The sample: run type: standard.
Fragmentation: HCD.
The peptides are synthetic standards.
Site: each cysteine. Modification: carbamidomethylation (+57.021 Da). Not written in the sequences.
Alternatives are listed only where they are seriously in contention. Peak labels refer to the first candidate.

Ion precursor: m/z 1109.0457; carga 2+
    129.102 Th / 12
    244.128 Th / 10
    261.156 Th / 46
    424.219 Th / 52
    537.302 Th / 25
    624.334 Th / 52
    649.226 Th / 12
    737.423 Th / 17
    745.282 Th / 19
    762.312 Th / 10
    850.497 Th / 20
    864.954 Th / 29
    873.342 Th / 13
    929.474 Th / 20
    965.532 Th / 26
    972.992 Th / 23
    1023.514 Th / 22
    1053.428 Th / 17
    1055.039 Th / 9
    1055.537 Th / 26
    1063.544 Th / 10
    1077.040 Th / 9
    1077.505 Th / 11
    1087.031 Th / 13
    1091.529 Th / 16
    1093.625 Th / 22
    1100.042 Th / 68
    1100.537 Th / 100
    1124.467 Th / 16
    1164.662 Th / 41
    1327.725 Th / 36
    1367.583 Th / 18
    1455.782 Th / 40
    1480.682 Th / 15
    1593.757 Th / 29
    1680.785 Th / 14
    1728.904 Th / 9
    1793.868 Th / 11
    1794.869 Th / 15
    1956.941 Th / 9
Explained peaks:
- 261.156: y2
- 424.219: y3
- 537.302: y4
- 624.334: y5
- 737.423: y6
- 850.497: y7
- 965.532: y8
- 1093.625: y9
- 1164.662: y10
- 1327.725: y11
- 1455.782: y12
- 1728.904: y14
- 864.954: y14 2+
- 929.474: y15 2+
- 972.992: y16 2+
- 1023.514: y17 2+
- 649.226: b6
- 762.312: b7
- 1053.428: b9
- 1124.467: b10
- 1367.583: b12
- 1480.682: b13
- 1593.757: b14
- 1680.785: b15
- 1793.868: b16
- 1956.941: b17
- 129.102: y1-H2O
- 244.128: y2-NH3
- 745.282: b7-NH3
- 873.342: b8-NH3
- 1100.042: prec-H2O 2+
- 1100.537: prec-NH3 2+
- 1794.869: b16 iso1
Peptide candidates:
1. GNTSECIQYAKDLLSLYNK: 99%
Mods: only the fixed ones
Elemental formula: C96H153N25O33S
Calculated monoisotopic mass: 2216.0783 Da